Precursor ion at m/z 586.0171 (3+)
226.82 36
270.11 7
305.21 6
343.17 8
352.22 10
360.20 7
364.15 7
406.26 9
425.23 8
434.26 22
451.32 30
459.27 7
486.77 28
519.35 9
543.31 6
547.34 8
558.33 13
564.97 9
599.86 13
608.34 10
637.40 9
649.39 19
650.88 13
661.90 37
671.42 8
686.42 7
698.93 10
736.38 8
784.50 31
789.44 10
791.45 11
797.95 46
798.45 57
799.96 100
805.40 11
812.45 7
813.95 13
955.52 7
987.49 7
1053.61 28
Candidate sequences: {"(tmtpro)-EIRPGDLIVVAGGR": "99%"}
Precursor error: -1.9 ppm
Share of listed intensity explained: 43%
Cleavages seen: 8 of 13
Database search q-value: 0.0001
From protein: Phosphoribosylformylglycinamidine synthase subunit PurL (purL, Q6MIZ0)
Location: 445-458
Neutral mass: 1755.029 Da
Peak assignments:
226.82 36 ?
270.11 7 PGD internal
305.21 6 intact tag
343.17 8 y4-NH3
352.22 10 b3^2
360.20 7 y4
364.15 7 ?
406.26 9 a1
425.23 8 ?
434.26 22 b1
451.32 30 ?
459.27 7 y5
486.77 28 b6^2
519.35 9 a2
543.31 6 b7^2
547.34 8 b2
558.33 13 y6
564.97 9 ?
599.86 13 b8^2
608.34 10 ?
637.40 9 ?
649.39 19 b9^2
650.88 13 ?
661.90 37 y13^2
671.42 8 y7
686.42 7 b3-NH3
698.93 10 b10^2
736.38 8 ?
784.50 31 y8
789.44 10 ?
791.45 11 ?
797.95 46 ?
798.45 57 ?
799.96 100 ?
805.40 11 ?
812.45 7 ?
813.95 13 ?
955.52 7 b6-NH3
987.49 7 ?
1053.61 28 y11

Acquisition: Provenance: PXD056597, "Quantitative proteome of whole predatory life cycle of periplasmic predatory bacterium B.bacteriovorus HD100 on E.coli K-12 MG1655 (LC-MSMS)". Organism(s): Bdellovibrio bacteriovorus HD100. Sample conditions: strain: HD100 and K-12 MG1655; material: cell pellet; genotype: wild type; medium: Ca/HEPES buffer. Proteins were digested with trypsin. Acquisition was done on Orbitrap Fusion Lumos.